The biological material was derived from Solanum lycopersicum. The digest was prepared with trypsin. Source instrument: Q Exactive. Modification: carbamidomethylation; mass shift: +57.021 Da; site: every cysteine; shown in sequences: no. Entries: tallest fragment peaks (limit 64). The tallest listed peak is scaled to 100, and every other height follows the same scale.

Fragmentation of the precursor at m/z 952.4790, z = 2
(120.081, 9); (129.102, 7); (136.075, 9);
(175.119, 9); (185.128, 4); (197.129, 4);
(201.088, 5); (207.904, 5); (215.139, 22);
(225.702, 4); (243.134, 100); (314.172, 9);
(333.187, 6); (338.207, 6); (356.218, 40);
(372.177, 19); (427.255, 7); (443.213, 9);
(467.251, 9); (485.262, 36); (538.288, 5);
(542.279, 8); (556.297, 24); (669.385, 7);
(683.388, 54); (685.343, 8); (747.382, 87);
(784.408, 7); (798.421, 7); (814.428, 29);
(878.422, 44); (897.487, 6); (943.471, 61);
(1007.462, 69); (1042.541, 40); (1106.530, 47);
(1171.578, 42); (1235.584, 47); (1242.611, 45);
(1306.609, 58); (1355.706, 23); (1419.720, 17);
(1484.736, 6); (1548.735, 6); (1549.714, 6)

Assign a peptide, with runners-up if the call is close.
LEIELAEVEMPGLM[Oxidation]ASR [confident, 99%]

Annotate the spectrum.
y1 at 175.119; LA internal at 185.128; AE internal at 201.088; a2 at 215.139; b2 at 243.134; ELA internal at 314.172; y3 at 333.187; b3-H2O at 338.207; b3 at 356.218; EIE internal at 372.177; IELA internal at 427.255; ELAE internal at 443.213; b4-H2O at 467.251; b4 at 485.262; b6 at 669.385; y7-CH4SO at 683.388; y7 at 747.382; b7 at 798.421; y8-CH4SO at 814.428; y8 at 878.422; b8 at 897.487; precursor-H2O++ at 943.471; y9 at 1007.462; y10-CH4SO at 1042.541; y10 at 1106.530; y11-CH4SO at 1171.578; y11 at 1235.584; y12-CH4SO at 1242.611; y12 at 1306.609; y13-CH4SO at 1355.706; y14-CH4SO at 1484.736; y14 at 1548.735

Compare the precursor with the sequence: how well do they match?
Using the theoretical m/z of 952.4788, one obtains an error of +0.2 ppm.